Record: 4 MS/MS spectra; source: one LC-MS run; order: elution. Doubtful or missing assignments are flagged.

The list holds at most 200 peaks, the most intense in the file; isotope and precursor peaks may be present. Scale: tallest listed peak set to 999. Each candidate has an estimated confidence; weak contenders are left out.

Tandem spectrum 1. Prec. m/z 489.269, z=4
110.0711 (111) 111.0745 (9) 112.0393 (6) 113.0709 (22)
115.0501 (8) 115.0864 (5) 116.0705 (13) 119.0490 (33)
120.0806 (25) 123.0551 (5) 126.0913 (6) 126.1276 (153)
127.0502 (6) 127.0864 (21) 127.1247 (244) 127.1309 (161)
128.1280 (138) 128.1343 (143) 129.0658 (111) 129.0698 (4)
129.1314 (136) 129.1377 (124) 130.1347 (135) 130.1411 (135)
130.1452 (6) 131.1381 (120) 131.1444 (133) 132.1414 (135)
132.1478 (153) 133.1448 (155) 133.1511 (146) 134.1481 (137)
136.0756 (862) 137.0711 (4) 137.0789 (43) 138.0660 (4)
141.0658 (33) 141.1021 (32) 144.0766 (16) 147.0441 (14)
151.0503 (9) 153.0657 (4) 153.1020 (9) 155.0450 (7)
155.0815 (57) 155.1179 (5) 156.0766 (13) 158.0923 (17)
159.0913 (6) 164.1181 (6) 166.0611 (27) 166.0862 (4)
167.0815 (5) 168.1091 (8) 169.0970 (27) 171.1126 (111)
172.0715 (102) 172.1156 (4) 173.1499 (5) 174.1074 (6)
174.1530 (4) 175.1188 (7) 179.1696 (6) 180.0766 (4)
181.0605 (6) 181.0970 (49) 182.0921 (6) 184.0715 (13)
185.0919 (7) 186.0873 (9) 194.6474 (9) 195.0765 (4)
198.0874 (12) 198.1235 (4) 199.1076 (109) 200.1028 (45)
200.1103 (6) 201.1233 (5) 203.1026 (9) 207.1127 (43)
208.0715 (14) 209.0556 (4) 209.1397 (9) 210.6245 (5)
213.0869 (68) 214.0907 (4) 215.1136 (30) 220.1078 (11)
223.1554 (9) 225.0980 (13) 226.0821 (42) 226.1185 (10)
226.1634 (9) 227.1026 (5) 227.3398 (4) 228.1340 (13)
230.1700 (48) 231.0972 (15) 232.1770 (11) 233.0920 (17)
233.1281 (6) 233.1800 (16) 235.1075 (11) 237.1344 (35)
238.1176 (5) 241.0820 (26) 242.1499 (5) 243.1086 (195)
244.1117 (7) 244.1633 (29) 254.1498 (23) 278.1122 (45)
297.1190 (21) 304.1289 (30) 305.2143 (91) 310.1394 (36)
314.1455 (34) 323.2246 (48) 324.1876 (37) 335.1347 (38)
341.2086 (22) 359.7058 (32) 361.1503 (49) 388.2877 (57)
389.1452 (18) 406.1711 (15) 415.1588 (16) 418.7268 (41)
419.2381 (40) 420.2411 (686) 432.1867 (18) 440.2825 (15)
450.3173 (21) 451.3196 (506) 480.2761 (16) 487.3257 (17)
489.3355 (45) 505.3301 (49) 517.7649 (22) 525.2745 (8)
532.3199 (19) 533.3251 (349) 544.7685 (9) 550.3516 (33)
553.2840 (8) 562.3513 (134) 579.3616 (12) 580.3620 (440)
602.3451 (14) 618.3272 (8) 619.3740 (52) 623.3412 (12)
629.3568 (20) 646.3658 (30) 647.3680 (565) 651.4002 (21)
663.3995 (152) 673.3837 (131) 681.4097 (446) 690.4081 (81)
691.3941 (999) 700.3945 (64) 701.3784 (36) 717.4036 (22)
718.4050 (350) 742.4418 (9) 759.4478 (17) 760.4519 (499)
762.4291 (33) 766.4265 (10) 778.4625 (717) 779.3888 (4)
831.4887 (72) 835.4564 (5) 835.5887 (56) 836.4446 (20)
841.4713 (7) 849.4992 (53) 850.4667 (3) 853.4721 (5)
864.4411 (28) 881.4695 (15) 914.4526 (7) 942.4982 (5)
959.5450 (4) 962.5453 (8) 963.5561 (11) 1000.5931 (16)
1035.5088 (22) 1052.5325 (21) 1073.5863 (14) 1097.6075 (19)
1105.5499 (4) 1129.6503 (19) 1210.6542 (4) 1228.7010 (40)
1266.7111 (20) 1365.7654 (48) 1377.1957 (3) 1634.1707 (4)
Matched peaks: -
Sequences that fit: unassigned

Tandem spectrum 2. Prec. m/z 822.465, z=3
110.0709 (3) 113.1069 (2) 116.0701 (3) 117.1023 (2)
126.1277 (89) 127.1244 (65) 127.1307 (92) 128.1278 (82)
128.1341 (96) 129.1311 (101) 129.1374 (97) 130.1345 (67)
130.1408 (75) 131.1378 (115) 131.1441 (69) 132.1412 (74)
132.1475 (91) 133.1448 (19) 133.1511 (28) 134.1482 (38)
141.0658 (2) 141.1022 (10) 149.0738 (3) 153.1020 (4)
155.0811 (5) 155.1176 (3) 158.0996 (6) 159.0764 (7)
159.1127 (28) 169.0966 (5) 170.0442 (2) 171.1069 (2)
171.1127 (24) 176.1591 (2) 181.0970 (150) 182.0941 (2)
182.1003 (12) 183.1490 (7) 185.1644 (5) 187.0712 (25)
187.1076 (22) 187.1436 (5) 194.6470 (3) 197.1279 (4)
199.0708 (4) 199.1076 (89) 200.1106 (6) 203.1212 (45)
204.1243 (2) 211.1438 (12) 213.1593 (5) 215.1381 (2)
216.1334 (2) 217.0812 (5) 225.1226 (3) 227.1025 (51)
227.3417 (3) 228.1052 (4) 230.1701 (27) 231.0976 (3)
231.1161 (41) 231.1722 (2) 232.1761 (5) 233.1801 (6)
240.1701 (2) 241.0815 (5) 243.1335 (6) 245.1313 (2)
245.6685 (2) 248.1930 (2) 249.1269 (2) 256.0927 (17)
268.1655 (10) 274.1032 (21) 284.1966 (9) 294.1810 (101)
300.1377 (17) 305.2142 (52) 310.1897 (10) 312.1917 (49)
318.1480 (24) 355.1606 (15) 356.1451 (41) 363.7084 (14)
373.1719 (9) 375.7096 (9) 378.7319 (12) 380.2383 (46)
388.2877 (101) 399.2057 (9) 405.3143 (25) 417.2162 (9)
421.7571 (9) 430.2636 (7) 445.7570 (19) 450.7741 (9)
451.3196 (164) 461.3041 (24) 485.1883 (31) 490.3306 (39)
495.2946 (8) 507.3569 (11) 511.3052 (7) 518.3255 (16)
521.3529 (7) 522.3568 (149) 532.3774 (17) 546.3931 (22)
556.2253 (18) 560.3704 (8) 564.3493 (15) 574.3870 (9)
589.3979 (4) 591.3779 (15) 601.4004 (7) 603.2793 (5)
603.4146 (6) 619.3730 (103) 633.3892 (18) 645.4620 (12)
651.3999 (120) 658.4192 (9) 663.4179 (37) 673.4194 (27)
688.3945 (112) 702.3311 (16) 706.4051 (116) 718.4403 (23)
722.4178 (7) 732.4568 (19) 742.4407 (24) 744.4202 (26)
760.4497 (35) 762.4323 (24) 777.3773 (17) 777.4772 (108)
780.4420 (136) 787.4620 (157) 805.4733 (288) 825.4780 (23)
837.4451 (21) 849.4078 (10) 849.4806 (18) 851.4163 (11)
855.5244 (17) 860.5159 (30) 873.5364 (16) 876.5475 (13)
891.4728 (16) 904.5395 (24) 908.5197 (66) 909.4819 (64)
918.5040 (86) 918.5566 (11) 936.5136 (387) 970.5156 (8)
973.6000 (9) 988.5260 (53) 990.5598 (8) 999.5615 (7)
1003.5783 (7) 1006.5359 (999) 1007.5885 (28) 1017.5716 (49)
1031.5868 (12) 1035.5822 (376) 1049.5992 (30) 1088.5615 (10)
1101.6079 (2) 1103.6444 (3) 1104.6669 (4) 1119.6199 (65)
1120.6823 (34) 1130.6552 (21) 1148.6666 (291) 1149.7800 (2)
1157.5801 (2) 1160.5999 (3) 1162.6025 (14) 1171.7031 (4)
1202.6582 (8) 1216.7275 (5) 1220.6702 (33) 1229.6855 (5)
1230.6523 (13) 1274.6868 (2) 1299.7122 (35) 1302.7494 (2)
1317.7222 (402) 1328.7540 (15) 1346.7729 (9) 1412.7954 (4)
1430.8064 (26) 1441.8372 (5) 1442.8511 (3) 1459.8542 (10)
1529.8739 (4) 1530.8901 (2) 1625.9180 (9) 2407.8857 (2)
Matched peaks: {"451.3196": "y1 +K[+304.2071]", "522.3568": "y2 +A", "651.3999": "y3 +E", "780.4420": "y4 +E", "909.4819": "y5 +E", "1006.5359": "y6 +P", "1119.6199": "y7 +L", "1220.6702": "y8 +T", "1317.7222": "y9 +P", "1430.8064": "y10 +L", "1529.8739": "y11 +V", "988.5260": "y15 2+", "490.3306": "b2 +K[+304.2071]G", "245.6685": "b2 2+", "619.3730": "b3 +E", "310.1897": "b3 2+", "706.4051": "b4 +S", "805.4733": "b5 +V", "936.5136": "b6 +M", "1035.5822": "b7 +V", "1148.6666": "b8 +L", "1346.7729": "b10 +PT", "1459.8542": "b11 +L", "633.3892": "y3-H2O", "762.4323": "y4-H2O", "891.4728": "y5-H2O", "1101.6079": "y7-H2O", "1202.6582": "y8-H2O", "1299.7122": "y9-H2O", "1412.7954": "y10-H2O", "688.3945": "b4-H2O", "787.4620": "b5-H2O", "918.5040": "b6-H2O", "1017.5716": "b7-H2O", "1130.6552": "b8-H2O", "1328.7540": "b10-H2O", "1441.8372": "b11-H2O", "405.3143": "a1", "591.3779": "a3", "777.4772": "a5", "908.5197": "a6", "1007.5885": "a7", "159.0764": "int. GE-CO", "159.1127": "int. SV-CO", "169.0966": "int. SV-H2O", "171.1127": "int. PT-CO", "181.0970": "int. PT-H2O", "183.1490": "int. LP-CO", "185.1644": "int. VL-CO", "187.0712": "int. GE", "187.1076": "int. SV", "187.1436": "int. TL-CO", "197.1279": "int. TL-H2O", "199.0708": "int. ES-H2O", "199.1076": "int. PT", "203.1212": "int. VM-CO", "211.1438": "int. LP", "213.1593": "int. VL", "215.1381": "int. TL", "217.0812": "int. ES", "227.1025": "int. PE", "231.1161": "int. VM", "256.0927": "int. GES-H2O", "274.1032": "int. GES", "294.1810": "int. LPT-H2O", "300.1377": "int. SVM-H2O", "312.1917": "int. LPT", "318.1480": "int. SVM", "356.1451": "int. PEE", "373.1719": "int. GESV", "417.2162": "int. SVMV", "485.1883": "int. PEEE", "556.2253": "int. PEEEA", "305.2142": "cleaved tag", "126.1277": "reporter", "127.1244": "reporter", "127.1307": "reporter", "128.1278": "reporter", "128.1341": "reporter", "129.1311": "reporter", "129.1374": "reporter", "130.1345": "reporter", "130.1408": "reporter", "131.1378": "reporter", "131.1441": "reporter", "132.1412": "reporter", "132.1475": "reporter", "133.1448": "reporter", "133.1511": "reporter", "134.1482": "reporter", "182.1003": "int. PT-H2O isotope", "200.1106": "int. PT isotope", "204.1243": "int. VM-CO isotope", "228.1052": "int. PE isotope", "1442.8511": "b11-H2O isotope", "1530.8901": "y11 isotope"}
Sequences that fit:
1. K[+304.2071]GESVMVLPTLPEEEAK[+304.2071] - very high, 98%
Chemical formula: C97[13C]14H187N21[15N]4O34S | Calculated monoisotopic mass: 2464.3744 Da | Bonds covered: 15 of 16 | Protein match: Peroxiredoxin-6 (Prdx6, O35244)

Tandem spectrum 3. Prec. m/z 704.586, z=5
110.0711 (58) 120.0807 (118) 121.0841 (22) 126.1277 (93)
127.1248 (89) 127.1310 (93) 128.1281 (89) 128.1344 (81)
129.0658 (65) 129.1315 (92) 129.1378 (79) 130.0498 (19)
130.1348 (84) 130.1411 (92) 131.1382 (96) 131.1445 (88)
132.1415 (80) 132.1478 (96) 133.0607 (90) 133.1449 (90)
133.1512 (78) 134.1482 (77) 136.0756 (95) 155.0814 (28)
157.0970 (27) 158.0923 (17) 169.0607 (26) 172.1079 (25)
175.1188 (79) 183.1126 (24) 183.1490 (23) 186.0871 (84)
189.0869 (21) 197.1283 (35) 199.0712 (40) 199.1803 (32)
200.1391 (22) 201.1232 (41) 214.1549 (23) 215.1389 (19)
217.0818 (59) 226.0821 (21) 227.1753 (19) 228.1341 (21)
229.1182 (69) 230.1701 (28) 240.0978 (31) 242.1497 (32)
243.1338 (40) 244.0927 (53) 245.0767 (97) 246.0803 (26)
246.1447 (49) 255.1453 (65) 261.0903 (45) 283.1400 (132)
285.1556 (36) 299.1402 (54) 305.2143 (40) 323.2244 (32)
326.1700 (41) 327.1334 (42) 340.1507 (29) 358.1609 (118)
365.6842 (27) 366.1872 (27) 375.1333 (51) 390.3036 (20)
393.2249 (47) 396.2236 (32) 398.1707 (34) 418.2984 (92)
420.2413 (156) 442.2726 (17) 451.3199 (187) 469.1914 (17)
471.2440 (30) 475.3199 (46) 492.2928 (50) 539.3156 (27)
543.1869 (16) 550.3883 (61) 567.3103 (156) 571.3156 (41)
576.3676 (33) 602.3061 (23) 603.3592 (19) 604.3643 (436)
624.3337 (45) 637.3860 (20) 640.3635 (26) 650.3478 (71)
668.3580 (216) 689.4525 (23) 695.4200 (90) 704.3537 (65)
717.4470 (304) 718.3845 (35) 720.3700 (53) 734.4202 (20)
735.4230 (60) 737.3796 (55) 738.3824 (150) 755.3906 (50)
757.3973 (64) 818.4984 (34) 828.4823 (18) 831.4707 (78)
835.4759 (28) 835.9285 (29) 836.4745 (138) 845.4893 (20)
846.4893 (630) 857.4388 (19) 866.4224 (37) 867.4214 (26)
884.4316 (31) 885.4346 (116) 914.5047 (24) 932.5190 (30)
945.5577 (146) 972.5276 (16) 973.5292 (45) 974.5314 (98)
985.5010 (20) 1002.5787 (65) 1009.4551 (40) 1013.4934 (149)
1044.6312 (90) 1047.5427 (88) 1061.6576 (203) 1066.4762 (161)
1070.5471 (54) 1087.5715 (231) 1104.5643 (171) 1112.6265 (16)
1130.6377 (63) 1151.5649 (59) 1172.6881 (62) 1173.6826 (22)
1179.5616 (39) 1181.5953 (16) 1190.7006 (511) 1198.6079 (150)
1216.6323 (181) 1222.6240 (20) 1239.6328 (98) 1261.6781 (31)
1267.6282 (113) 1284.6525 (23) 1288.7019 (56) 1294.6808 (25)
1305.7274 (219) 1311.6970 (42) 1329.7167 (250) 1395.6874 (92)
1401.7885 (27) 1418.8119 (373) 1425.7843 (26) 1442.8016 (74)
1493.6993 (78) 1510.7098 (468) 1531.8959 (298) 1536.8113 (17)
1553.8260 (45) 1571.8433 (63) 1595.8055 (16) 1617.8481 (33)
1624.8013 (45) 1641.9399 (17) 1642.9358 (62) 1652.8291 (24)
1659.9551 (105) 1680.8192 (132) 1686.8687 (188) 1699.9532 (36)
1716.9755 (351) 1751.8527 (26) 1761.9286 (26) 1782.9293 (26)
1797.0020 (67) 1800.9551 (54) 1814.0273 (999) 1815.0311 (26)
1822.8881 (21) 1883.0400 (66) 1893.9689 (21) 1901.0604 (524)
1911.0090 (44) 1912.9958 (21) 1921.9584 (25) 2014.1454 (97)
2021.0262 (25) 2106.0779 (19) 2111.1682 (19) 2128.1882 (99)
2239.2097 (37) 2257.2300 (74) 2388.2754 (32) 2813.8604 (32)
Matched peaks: {"175.1188": "y1 +R", "695.4200": "y6", "1061.6576": "y9 +PIR", "1190.7006": "y10 +E", "1305.7274": "y11 +D", "1418.8119": "y12 +I", "1531.8959": "y13 +I", "1659.9551": "y14 +Q", "1716.9755": "y15 +G", "1814.0273": "y16 +P", "1901.0604": "y17 +S", "2014.1454": "y18 +I", "2128.1882": "y19 +N", "2257.2300": "y20 +E", "2388.2754": "y21 +M", "418.2984": "b1 +[+304.2071]-I", "475.3199": "b2 +G", "604.3643": "b3 +E", "717.4470": "b4 +L", "846.4893": "b5 +E", "945.5577": "b6 +V", "1002.5787": "b7 +G", "1130.6377": "b8 +Q", "1261.6781": "b9 +M", "1617.8481": "b12 +ENI", "158.0923": "y1-NH3", "255.1453": "y2-NH3", "1044.6312": "y9-NH3", "1172.6881": "y10-H2O", "1288.7019": "y11-NH3", "1401.7885": "y12-NH3", "1641.9399": "y14-H2O", "1642.9358": "y14-NH3", "1699.9532": "y15-NH3", "1797.0020": "y16-NH3", "1883.0400": "y17-H2O", "2111.1682": "y19-NH3", "2239.2097": "y20-H2O", "828.4823": "b5-H2O", "1112.6265": "b8-H2O", "1686.8687": "b13-H2O", "390.3036": "a1", "576.3676": "a3", "689.4525": "a4", "818.4984": "a5", "155.0814": "int. PG", "157.0970": "int. VG", "183.1126": "int. IS-H2O", "186.0871": "int. GQ", "197.1283": "int. PV", "199.1803": "int. II-CO", "200.1391": "int. NI-CO", "201.1232": "int. IS", "214.1549": "int. QI-CO", "215.1389": "int. EL-CO", "217.0818": "int. DE-CO", "226.0821": "int. EN-H2O", "227.1753": "int. II", "228.1341": "int. NI", "229.1182": "int. EV", "242.1497": "int. QI", "243.1338": "int. EL", "244.0927": "int. EN", "245.0767": "int. DE", "261.0903": "int. ME", "283.1400": "int. PGQ", "285.1556": "int. VGQ", "340.1507": "int. IDE-H2O", "358.1609": "int. IDE", "375.1333": "int. MEN", "396.2236": "int. PGQI", "471.2440": "int. ELEV", "624.3337": "int. PGQIID", "305.2143": "cleaved tag", "126.1277": "reporter", "127.1248": "reporter", "127.1310": "reporter", "128.1281": "reporter", "128.1344": "reporter", "129.1315": "reporter", "129.1378": "reporter", "130.1348": "reporter", "130.1411": "reporter", "131.1382": "reporter", "131.1445": "reporter", "132.1415": "reporter", "132.1478": "reporter", "133.1449": "reporter", "133.1512": "reporter", "134.1482": "reporter", "246.0803": "int. DE isotope", "1173.6826": "y10-H2O isotope", "1815.0311": "y16 isotope"}
Sequences that fit:
1. [+304.2071]-IGELEVGQMENISPGQIIDEPIRPVNIPR selected as M+1 - very high, 99%
Chemical formula: C148[13C]7H258N40[15N]2O48S | Calculated monoisotopic mass: 3516.8935 Da | Bonds covered: 22 of 28 | Protein match: Unconventional myosin-Va (Myo5a, Q9QYF3)

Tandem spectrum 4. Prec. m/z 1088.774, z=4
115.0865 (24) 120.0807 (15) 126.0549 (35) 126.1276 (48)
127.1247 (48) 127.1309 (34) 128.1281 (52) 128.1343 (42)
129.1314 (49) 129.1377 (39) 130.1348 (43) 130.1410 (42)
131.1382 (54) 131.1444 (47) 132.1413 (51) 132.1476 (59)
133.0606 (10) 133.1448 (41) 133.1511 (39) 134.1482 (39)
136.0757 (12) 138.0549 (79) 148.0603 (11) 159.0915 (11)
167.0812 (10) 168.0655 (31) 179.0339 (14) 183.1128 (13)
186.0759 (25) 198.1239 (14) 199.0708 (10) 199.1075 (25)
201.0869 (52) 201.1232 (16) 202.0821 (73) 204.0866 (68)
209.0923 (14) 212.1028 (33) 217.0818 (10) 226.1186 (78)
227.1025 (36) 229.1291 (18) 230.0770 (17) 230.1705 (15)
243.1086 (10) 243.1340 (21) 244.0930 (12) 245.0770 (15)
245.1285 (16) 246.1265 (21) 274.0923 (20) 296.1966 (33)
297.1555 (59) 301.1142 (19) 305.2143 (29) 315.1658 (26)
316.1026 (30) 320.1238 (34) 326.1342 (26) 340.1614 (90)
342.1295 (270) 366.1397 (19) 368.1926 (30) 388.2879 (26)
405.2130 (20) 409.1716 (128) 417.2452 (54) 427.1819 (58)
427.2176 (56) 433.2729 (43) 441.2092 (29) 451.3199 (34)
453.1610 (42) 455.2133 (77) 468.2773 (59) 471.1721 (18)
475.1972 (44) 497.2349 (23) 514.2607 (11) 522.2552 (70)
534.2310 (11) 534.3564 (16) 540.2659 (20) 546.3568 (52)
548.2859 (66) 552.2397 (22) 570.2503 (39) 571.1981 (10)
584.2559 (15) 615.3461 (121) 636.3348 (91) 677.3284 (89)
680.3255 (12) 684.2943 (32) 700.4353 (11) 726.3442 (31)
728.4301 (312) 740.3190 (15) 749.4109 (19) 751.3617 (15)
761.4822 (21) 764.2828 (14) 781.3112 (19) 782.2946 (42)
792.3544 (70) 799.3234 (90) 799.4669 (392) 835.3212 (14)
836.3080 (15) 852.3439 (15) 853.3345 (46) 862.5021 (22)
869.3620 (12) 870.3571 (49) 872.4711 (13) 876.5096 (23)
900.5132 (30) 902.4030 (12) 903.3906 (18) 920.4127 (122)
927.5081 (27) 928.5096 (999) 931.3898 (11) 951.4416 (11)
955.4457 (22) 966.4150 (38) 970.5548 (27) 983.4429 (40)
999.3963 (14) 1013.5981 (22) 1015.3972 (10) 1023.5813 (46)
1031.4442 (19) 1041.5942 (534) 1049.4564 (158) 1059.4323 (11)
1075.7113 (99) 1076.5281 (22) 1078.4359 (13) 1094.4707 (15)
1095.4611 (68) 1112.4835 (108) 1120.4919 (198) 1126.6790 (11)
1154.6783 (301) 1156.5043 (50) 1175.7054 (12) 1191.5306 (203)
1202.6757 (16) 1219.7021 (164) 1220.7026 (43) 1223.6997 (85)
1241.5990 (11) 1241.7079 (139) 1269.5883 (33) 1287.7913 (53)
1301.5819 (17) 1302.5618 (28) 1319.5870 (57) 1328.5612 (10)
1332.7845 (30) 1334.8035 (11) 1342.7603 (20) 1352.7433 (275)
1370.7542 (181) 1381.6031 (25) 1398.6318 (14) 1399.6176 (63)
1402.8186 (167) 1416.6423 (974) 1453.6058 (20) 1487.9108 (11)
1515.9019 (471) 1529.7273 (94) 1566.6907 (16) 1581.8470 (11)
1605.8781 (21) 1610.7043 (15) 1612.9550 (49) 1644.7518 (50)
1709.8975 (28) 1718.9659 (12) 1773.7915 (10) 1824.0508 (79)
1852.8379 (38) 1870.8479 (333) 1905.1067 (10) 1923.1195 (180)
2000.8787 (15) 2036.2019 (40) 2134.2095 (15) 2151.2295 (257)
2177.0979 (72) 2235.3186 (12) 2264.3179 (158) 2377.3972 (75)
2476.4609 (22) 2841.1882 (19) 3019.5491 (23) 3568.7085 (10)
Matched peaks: {"148.0603": "y1 +E", "417.2452": "y3 +RL", "548.2859": "y4 +M", "677.3284": "y5 +E", "792.3544": "y6 +D", "920.4127": "y7 +Q", "1049.4564": "y8 +E", "1120.4919": "y9 +A", "1191.5306": "y10 +A", "1319.5870": "y11 +Q", "1416.6423": "y12 +P", "1529.7273": "y13 +L", "1644.7518": "y14 +D", "1773.7915": "y15 +E", "1870.8479": "y16 +P", "468.2773": "b1 +[+304.2071]-Y", "615.3461": "b2 +F", "728.4301": "b3 +L", "799.4669": "b4 +A", "928.5096": "b5 +E", "1041.5942": "b6 +L", "1154.6783": "b7 +L", "1241.7079": "b8 +S", "1370.7542": "b9 +E", "1581.8470": "b11 +PN", "1709.8975": "b12 +Q", "243.1340": "y2-H2O", "902.4030": "y7-H2O", "903.3906": "y7-NH3", "1031.4442": "y8-H2O", "552.2397": "y9-NH3 2+", "1301.5819": "y11-H2O", "1302.5618": "y11-NH3", "1398.6318": "y12-H2O", "1399.6176": "y12-NH3", "1852.8379": "y16-H2O", "1023.5813": "b6-H2O", "1223.6997": "b8-H2O", "1352.7433": "b9-H2O", "700.4353": "a3", "900.5132": "a5", "1013.5981": "a6", "1126.6790": "a7", "1342.7603": "a9", "183.1128": "int. LS-H2O", "198.1239": "int. PQ-CO", "199.0708": "int. SE-H2O", "199.1075": "int. EP-CO", "201.0869": "int. AE", "201.1232": "int. LS", "202.0821": "int. ND-CO", "209.0923": "int. EP-H2O", "212.1028": "int. PN", "217.0818": "int. SE", "226.1186": "int. PQ", "227.1025": "int. EP", "230.0770": "int. ND", "243.1086": "int. NQ", "244.0930": "int. EN", "245.0770": "int. ED", "297.1555": "int. PQA", "301.1142": "int. NDA", "340.1614": "int. PNQ", "342.1295": "int. PED", "368.1926": "int. PQAA", "427.2176": "int. LSEP", "441.2092": "int. PNQT", "455.2133": "int. PEDL", "471.1721": "int. EPED", "497.2349": "int. PQAAE", "570.2503": "int. PNQTE", "680.3255": "int. PEDLPQ", "684.2943": "int. PNQTEN", "120.0807": "imm. F", "136.0757": "imm. Y", "305.2143": "cleaved tag", "126.1276": "reporter", "127.1247": "reporter", "127.1309": "reporter", "128.1281": "reporter", "128.1343": "reporter", "129.1314": "reporter", "129.1377": "reporter", "130.1348": "reporter", "130.1410": "reporter", "131.1382": "reporter", "131.1444": "reporter", "132.1413": "reporter", "132.1476": "reporter", "133.1448": "reporter", "133.1511": "reporter", "134.1482": "reporter"}
Sequences that fit:
1. [+304.2071]-YFLAELLSEPNQTENDALEPEDLPQAAEQDEMRLE - very high, 99%
Chemical formula: C182[13C]7H292N44[15N]2O69S | Calculated monoisotopic mass: 4351.0650 Da | Bonds covered: 26 of 34 | Protein match: Somatostatin (Sst, P60042)

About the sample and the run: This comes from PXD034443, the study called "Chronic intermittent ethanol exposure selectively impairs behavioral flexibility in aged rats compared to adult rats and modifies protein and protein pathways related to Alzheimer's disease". Source species: Rattus norvegicus. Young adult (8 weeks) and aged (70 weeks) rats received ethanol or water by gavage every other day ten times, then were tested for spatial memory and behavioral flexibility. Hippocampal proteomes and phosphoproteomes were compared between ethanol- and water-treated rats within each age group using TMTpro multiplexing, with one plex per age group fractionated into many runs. Experimental condition: material: hippocampus; time: young adult (8 weeks old at start); tmt mix: ethanol gavage and water gavage rats; fraction: 21. Proteins were digested with trypsin. Recorded on Q Exactive HF.